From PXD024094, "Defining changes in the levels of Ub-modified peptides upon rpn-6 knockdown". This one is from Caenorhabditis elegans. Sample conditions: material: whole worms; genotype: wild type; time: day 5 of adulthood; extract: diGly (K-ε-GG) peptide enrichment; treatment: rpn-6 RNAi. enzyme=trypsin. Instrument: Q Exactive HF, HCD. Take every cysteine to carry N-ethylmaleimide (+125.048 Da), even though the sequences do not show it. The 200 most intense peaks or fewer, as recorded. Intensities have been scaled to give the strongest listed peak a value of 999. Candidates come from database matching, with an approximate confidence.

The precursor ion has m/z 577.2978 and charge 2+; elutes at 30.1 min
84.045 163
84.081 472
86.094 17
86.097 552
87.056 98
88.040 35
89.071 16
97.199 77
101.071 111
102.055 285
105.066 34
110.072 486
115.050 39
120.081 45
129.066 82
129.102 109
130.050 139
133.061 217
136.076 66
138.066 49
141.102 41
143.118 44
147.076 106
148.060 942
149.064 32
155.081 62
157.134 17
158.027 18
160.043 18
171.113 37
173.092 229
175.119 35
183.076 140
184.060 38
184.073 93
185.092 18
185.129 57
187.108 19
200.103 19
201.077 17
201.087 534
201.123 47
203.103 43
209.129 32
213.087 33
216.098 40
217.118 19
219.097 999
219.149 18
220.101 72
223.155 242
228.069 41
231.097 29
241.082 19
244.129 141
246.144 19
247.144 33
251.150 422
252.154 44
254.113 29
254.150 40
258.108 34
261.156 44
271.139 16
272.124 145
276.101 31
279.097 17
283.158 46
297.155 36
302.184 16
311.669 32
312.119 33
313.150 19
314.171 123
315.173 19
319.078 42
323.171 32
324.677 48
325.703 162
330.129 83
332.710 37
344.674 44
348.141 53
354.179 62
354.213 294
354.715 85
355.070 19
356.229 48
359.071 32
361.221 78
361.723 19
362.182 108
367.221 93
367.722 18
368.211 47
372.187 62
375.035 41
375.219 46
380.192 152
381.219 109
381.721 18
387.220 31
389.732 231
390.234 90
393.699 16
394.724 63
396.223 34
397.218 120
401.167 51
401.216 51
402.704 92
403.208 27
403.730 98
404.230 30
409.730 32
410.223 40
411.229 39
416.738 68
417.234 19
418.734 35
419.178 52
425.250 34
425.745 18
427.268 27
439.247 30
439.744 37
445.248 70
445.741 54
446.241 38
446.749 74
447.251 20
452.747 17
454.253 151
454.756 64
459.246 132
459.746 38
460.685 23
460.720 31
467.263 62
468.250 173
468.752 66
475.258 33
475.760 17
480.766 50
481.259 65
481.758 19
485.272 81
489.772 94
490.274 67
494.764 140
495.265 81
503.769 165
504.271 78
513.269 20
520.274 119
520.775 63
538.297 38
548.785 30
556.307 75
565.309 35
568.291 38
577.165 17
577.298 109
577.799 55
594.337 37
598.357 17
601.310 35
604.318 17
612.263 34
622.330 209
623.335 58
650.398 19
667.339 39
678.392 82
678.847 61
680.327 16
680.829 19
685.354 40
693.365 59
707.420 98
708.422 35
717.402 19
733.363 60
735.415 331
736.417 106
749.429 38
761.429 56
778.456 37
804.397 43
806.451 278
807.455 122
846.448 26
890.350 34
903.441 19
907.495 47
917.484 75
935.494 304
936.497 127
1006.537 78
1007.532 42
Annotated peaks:
mz,ion
84.045,imm(E-H2O)
86.097,imm(L/I)
102.055,imm(E)
110.072,imm(H)
130.050,y1-H2O+
148.060,y1+
149.064,y1+ 13C
157.134,int(IA-CO)
185.129,int(IA)
201.087,y2-H2O+
219.097,y2+
220.101,y2+ 13C
223.155,a2+
251.150,b2+
252.154,b2+ 13C
254.113,int(AEA-H2O)
272.124,int(AEA)
311.669,b4++
314.171,int(IAE)
315.173,int(IAE) 13C
330.129,y3-H2O+
348.141,y3+
354.179,int(EK(+114.04)-H2O)
356.229,int(K(+114.04)I)
362.182,b3-H2O+
368.211,b5++
372.187,int(EK(+114.04))
380.192,b3+
394.724,b6-H2O++
401.167,y4-H2O+
403.730,b6++
404.230,b6++ 13C
419.178,y4+
427.268,int(K(+114.04)IA)
459.246,b7-H2O++
459.746,b7-H2O++ 13C
467.263,int(LEK(+114.04)-H2O)
468.250,b7++
468.752,b7++ 13C
485.272,int(LEK(+114.04))
494.764,b8-H2O++
495.265,b8-H2O++ 13C
503.769,b8++
504.271,b8++ 13C
556.307,int(EK(+114.04)IA)
568.291,precursor-H2O++
577.298,precursor++
577.799,precursor++ 13C
594.337,a4+
598.357,int(LEK(+114.04)I)
604.318,b4-H2O+
622.330,b4+
623.335,b4+ 13C
707.420,a5+
708.422,a5+ 13C
717.402,b5-H2O+
735.415,b5+
736.417,b5+ 13C
778.456,a6+
806.451,b6+
807.455,b6+ 13C
903.441,y7+
907.495,a7+
917.484,b7-H2O+
935.494,b7+
936.497,b7+ 13C
1006.537,b8+
1007.532,b8+ 13C
First choice: HLEK(+114.04)IAEAE (prob. 0.99)
PTMs: a diglycine remnant of ubiquitin on K4 | Calculated monoisotopic mass: 1152.5775 Da | Error: +3.1 ppm | Bond coverage: 7 of 8 | Source protein: long-chain-fatty-acid--CoA ligase (acs-4, Q20121) | Termini: one end was not made by the enzyme | Residues whose order the peaks leave open: H1-L2